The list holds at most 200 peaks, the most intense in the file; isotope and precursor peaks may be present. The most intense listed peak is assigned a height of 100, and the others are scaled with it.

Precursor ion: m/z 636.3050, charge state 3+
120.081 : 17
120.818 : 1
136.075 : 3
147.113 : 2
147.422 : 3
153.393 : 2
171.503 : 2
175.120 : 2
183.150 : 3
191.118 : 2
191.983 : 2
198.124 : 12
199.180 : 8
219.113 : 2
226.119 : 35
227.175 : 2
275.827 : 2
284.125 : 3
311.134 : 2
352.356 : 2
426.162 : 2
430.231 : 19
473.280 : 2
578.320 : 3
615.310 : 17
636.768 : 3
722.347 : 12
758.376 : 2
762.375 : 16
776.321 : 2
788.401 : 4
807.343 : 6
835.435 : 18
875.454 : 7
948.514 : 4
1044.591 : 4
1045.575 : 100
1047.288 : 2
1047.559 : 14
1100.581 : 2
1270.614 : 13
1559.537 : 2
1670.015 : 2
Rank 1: FADYFYPQLFGGAPADK
Confidence: 0.90
Modifications: none
Chemical formula: C93H123N19O25
Calculated monoisotopic mass: 1905.8938 Da
Precursor error: -0.3 ppm
Matched intensity: 36%
Bonds covered: 7 of 16
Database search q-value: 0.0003
From protein: Glutathione S-transferase 1-1-like isoform X1 (LOC113497009, A0A7E5VV73)
Species: Trichoplusia ni
Fragment assignments: 147.113 y(1), 430.231 y(4), 615.310 y(7), 762.375 y(8), 875.454 y(9), 1100.581 y(11), 219.113 b(2), 807.343 b(6), 191.118 a(2), 226.119 internal GAP, 284.125 internal PAD, 120.081 imm(F), 136.075 imm(Y)

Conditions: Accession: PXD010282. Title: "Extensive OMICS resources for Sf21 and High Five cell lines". Species listed for the study: Spodoptera frugiperda and Trichoplusia ni. Conditions of this sample: strain: High Five; material: cells; extract: tryptic peptides, high pH reversed-phase prefractionated; method: MaxQuant Andromeda peak list, HCD FTMS. The protein sample was treated with trypsin for digestion. Processing: isotope clusters collapsed and converted to charge 1; other peaks left as measured.